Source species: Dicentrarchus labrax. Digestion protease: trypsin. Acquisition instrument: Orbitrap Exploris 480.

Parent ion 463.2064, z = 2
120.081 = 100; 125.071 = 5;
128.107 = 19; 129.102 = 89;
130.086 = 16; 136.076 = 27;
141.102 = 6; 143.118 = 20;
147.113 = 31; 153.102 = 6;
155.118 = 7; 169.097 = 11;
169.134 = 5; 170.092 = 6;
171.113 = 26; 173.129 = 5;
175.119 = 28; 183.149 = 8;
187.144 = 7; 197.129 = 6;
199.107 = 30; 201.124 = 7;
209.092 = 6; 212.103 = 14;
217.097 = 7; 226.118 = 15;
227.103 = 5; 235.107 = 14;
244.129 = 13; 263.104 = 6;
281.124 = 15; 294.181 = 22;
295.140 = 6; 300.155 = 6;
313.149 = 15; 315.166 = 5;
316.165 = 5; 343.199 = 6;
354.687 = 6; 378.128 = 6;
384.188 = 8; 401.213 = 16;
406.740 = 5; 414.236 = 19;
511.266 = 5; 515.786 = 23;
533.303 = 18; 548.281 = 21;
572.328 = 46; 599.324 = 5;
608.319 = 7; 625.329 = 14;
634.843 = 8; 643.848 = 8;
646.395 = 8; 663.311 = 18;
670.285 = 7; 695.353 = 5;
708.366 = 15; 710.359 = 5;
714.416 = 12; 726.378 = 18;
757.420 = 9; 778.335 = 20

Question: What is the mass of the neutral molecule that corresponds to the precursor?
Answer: Multiplying (m/z − 1.00728) by 2 gives a neutral mass of 924.398 Da.

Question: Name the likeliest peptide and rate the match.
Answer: FDDFPER
Match confidence: high, 99%

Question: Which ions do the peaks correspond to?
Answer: imm(F) 120.08, y1 175.12, a2 235.11, b2 263.10, b3 378.13, y3-NH3 384.19, y3 401.21, y4 548.28, y5 663.31, y6 778.34

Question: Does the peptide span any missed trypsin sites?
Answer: The peptide contains none.